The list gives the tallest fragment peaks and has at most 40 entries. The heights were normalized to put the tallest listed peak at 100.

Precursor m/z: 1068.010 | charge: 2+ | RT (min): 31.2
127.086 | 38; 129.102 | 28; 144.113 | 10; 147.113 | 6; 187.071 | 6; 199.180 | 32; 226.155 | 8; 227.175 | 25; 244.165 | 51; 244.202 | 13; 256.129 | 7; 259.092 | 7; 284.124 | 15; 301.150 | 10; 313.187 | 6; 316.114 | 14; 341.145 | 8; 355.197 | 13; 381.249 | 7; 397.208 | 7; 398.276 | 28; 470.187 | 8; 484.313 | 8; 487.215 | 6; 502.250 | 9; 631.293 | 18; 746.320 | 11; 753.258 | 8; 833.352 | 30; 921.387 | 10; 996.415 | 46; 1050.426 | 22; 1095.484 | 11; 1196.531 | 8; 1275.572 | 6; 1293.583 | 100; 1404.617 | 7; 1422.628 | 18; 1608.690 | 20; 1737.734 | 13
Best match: [Carbamyl]-LLKEGEEPTVYSDEEEPK (fairly confident, 95%); alternatively LLK[Carbamyl]EGEEPTVYSDEEEPK (doubtful, 5%)
Modified residues: carbamylation on the N-terminus | Share of listed intensity explained: 67% | Bond coverage: 13 of 17 | From protein: Membrane-associated progesterone receptor component 1 (PGRMC1, O00264) | Protein positions: 170-187 | Measured neutral mass: 2134.005 Da | Residues whose order the peaks leave open: L1-K3, G5-E6
Peak labels (best match): 129.102 = a1, 147.113 = y1, 187.071 = internal EG, 226.155 = y2-H2O, 244.165 = y2, 259.092 = internal EE, 316.114 = internal EGE, 355.197 = y3-H2O, 381.249 = b3-NH3, 398.276 = b3, 502.250 = y4, 631.293 = y5, 746.320 = y6, 833.352 = y7, 996.415 = y8, 1095.484 = y9, 1196.531 = y10, 1275.572 = y11-H2O, 1293.583 = y11, 1404.617 = y12-H2O, 1422.628 = y12, 1608.690 = y14, 1737.734 = y15

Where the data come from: Source species: Homo sapiens. Recorded for this sample: clinical group: histologically normal; time: adult; material: adrenal gland; extract: SDS-PAGE gel protein fractionation; method: gel fractionation, LTQ Orbitrap Velos; fraction: 22. The proteins were cleaved with trypsin. For these spectra the fragmentation method was HCD.